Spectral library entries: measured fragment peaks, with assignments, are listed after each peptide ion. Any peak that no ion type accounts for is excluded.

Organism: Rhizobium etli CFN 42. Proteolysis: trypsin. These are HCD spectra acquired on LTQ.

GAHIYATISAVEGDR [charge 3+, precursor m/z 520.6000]
110.072   0.383 Imm-H
175.120   1.000 y1+
347.169   0.405 y3+
476.212   0.669 y4+
575.281   0.491 y5+
646.317   0.384 y6+
696.347   0.391 b7-H2O+
714.361   0.430 b7+
733.348   0.662 y7+
Reliability: 99%